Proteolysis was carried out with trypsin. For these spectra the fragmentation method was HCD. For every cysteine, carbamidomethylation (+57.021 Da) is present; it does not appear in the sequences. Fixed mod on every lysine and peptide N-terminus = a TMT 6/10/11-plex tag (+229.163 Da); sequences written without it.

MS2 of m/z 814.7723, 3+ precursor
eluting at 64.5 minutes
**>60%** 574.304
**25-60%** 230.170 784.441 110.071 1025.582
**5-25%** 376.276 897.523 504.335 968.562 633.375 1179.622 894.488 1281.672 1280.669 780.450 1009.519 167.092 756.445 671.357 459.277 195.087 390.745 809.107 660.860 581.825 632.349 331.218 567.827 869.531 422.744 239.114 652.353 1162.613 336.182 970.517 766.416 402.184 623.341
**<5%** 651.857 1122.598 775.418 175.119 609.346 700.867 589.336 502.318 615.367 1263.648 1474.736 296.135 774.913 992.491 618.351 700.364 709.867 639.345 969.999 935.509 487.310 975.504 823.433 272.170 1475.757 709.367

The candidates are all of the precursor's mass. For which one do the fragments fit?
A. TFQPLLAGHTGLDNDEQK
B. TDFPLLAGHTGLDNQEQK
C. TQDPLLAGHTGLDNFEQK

Select C (TQDPLLAGHTGLDNFEQK).

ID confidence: firm
Assignments: 376.276 y1, 504.335 y2, 633.375 y3, 780.450 y4, 894.488 y5, 1009.519 y6, 1122.598 y7, 1179.622 y8, 1280.669 y9, 709.367 y10++, 331.218 b1, 459.277 b2, 574.304 b3, 671.357 b4, 784.441 b5, 897.523 b6, 968.562 b7, 1025.582 b8, 581.825 b9++, 632.349 b10++, 660.860 b11++, 774.913 b13++, 969.999 b16++, 487.310 y2-NH3, 615.367 y3-H2O, 992.491 y6-NH3, 1263.648 y9-NH3, 700.364 y10-H2O++, 623.341 b10-H2O++, 651.857 b11-H2O++, 652.353 b11-NH3++, 756.445 a5, 869.531 a6, 167.092 internal GH-CO, 195.087 internal GH, 239.114 internal HT, 296.135 internal GHT, 110.071 imm. H, 230.170 whole tag, 700.867 y10-H2O++ isotope, 709.867 y10++ isotope, 775.418 b13++ isotope, 1281.672 y9 isotope